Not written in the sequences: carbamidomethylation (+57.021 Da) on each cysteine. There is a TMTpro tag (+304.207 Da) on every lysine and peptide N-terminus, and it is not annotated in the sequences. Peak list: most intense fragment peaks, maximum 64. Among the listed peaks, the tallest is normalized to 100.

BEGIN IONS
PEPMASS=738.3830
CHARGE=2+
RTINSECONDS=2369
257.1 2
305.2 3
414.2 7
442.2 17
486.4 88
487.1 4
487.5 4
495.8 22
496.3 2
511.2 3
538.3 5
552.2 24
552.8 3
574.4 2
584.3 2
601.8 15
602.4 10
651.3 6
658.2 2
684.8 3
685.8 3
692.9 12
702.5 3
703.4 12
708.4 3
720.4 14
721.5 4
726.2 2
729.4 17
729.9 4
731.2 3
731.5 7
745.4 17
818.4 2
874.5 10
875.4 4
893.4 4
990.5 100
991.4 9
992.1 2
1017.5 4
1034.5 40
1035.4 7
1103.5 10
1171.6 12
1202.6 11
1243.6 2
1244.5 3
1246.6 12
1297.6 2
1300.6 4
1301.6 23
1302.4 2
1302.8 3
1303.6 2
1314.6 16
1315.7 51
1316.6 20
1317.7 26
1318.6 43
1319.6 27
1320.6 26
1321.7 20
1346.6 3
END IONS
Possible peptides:
- HCESGDIVVR, 99%
Elemental formula: C55[13C]7H103N17[15N]2O20S; Explained intensity: 56%; Species: Streptomyces formicae; Observed mass: 1474.751 Da; Order not fixed by the main ion series: none
Matched peaks: [(990.5, "b6"), (486.4, "y4"), (1034.5, "y9"), (552.2, "b7^2+"), (1301.6, "b9"), (495.8, "b6^2+"), (745.4, "y7"), (729.4, "precursor-H2O^2+"), (442.2, "b1"), (601.8, "b8^2+"), (703.4, "a3"), (1202.6, "b8"), (602.4, "b2"), (1103.5, "b7"), (874.5, "y8"), (991.4, "b6 isotope"), (414.2, "a1"), (1035.4, "y9 isotope"), (651.3, "b9^2+"), (875.4, "b5"), (1017.5, "y9-NH3"), (584.3, "b2-H2O"), (818.4, "b4"), (257.1, "y2-NH3"), (574.4, "a2")]

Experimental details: The sample derives from Streptomyces formicae. Conditions of this sample: material: whole-cell biomass; medium: SFM agar; time: 5 days growth. The peptides result from digestion with trypsin. Instrument and fragmentation method: Orbitrap Eclipse, CID. Fragments were measured at unit resolution, so match them within 0.5 m/z.